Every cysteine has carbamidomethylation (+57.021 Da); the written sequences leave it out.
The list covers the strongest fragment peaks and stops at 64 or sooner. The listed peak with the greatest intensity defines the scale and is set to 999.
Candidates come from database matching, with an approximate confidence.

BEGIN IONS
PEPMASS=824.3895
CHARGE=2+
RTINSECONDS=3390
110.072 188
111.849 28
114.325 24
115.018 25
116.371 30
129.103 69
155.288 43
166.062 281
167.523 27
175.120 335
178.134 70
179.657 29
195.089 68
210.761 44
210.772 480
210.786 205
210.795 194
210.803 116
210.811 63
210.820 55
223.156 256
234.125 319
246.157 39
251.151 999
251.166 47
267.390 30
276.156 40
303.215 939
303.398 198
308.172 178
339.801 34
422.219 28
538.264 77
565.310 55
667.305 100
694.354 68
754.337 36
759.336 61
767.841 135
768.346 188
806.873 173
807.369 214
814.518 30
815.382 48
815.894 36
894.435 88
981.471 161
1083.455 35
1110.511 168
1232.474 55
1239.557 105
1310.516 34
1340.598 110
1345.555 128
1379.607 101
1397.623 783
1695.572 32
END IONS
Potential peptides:
* LHGTEESAEEFDKR, 0.99
Modifications: none
Chemical formula: C69H106N20O27
Share of listed intensity explained: 66%
Protein match: Cytochrome c oxidase subunit 5A, mitochondrial (COX5A, Q94514)
Position in protein: 30-43
Organism: Drosophila melanogaster
Measured neutral mass: 1646.764 Da
Specificity: one end was not made by the enzyme
Order not fixed by the main ion series: A8-E9, F11-D12
Labelled peaks: 175.120 (y(1)), 303.215 (y(2)), 565.310 (y(4)), 694.354 (y(5)), 894.435 (y(7)), 981.471 (y(8)), 1110.511 (y(9)), 1239.557 (y(10)), 1340.598 (y(11)), 1397.623 (y(12)), 767.841 (y(13)++), 251.151 (b(2)), 308.172 (b(3)), 538.264 (b(5)), 667.305 (b(6)), 754.337 (b(7)), 1083.455 (b(10)), 1345.555 (b(12)), 1379.607 (y(12)-H2O), 759.336 (y(13)-NH3++), 807.369 (b(8)-H2O), 223.156 (a(2)), 815.382 (prec-H2O++), 195.089 (int. HG), 110.072 (imm(H)), 768.346 (y(13)++ iso1)

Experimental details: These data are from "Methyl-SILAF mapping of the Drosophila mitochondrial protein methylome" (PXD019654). The sample analysed here came from Drosophila melanogaster. Proteins were proteolysed with trypsin. Precursor fragmentation: HCD.